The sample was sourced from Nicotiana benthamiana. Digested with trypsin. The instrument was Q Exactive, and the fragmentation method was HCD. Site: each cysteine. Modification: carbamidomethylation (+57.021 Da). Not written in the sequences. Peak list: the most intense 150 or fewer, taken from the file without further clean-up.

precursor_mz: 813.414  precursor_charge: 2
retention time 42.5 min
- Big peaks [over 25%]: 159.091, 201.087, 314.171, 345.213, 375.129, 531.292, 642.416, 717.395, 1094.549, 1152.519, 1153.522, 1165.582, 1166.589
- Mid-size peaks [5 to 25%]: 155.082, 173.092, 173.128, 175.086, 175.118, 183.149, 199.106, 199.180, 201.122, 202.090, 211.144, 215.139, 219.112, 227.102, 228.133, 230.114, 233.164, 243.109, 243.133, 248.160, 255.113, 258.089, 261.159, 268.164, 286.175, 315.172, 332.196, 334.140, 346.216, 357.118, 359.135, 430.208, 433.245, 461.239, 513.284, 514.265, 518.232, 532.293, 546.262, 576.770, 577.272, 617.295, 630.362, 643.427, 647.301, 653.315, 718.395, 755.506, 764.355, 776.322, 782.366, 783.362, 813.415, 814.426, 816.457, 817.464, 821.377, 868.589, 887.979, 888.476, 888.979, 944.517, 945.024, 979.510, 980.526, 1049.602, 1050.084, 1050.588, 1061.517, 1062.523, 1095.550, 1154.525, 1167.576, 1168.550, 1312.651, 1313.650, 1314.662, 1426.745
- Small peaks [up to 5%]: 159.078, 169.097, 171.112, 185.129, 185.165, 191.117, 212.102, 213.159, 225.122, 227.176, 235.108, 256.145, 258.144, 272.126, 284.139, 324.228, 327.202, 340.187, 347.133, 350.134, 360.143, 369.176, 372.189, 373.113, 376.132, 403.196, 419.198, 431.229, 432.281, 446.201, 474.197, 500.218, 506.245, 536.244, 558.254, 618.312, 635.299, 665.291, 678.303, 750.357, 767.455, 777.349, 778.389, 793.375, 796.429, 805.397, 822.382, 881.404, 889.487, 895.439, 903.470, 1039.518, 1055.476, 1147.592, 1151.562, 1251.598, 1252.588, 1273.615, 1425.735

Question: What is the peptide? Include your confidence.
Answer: AELFADYVSVWPTK [firm, 99%]

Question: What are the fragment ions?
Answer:
- 248.160: y2
- 345.213: y3
- 531.292: y4
- 630.362: y5
- 717.395: y6
- 816.457: y7
- 979.510: y8
- 1094.549: y9
- 1165.582: y10
- 1312.651: y11
- 1425.735: y12
- 201.087: b2
- 314.171: b3
- 461.239: b4
- 647.301: b6
- 327.202: y3-H2O
- 513.284: y4-H2O
- 1147.592: y10-H2O
- 514.265: b5-H2O
- 173.092: a2
- 286.175: a3
- 433.245: a4
- 813.415: precursor^2
- 171.112: internal PT-CO
- 191.117: internal FA-CO
- 199.106: internal PT
- 215.139: internal EL-CO
- 219.112: internal FA
- 225.122: internal EL-H2O
- 233.164: internal LF-CO
- 243.133: internal EL
- 256.145: internal WP-CO
- 261.159: internal LF
- 284.139: internal WP
- 332.196: internal LFA
- 334.140: internal FAD
- 350.134: internal ADY
- 159.091: imm. W
- 202.090: b2 13C
- 315.172: b3 13C
- 346.216: y3 13C
- 532.293: y4 13C
- 718.395: y6 13C
- 817.464: y7 13C
- 1095.550: y9 13C
- 1166.589: y10 13C
- 1313.650: y11 13C
- 1314.662: y11 13C2
- 1426.745: y12 13C

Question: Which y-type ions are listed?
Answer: y2, y3, y4, y5, y6, y7, y8, y9, y10, y11 and y12.

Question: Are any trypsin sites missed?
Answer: No missed sites.

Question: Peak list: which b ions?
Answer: b2, b3, b4 and b6.

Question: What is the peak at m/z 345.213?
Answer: The ion observed at m/z 345.213 is y3. It represents the last 3 residues (PTK), charge 1+.